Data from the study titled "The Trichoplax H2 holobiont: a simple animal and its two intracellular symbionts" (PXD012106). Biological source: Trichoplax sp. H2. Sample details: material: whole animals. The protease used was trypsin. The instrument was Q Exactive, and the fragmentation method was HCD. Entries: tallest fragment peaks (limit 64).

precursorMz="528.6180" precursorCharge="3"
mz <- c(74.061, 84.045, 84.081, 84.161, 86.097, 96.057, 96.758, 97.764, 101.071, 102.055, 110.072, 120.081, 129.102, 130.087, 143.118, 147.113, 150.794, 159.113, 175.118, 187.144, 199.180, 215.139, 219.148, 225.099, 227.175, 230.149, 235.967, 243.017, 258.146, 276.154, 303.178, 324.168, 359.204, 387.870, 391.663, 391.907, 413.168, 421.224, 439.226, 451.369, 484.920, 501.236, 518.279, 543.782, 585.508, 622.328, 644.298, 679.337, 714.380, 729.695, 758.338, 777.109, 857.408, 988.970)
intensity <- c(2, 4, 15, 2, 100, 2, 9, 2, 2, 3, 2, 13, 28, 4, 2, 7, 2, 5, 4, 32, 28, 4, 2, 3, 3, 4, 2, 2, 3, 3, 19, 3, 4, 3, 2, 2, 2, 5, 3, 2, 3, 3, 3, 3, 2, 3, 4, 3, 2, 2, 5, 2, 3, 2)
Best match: IIDGVTKVNPEDQR
Certainty: 0.99
Precursor error: +0.4 ppm | Matched intensity: 54% | Cleavages seen: 7 of 13 | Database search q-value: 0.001 | Source protein: Elongin-B (TRIADDRAFT_59247, B3S597) | Location: 61-74 | Observed mass: 1582.832 Da
Assignments:
74.061,imm(T)
84.045,imm(E-H2O)
84.081,imm(K-NH3)
86.097,imm(L/I)
101.071,imm(Q)
102.055,imm(E)
175.118,y1
199.180,a2
227.175,b2
230.149,TK internal
258.146,GVT internal
303.178,y2
543.782,y9++
644.298,y5
679.337,y12++
758.338,y6
857.408,y7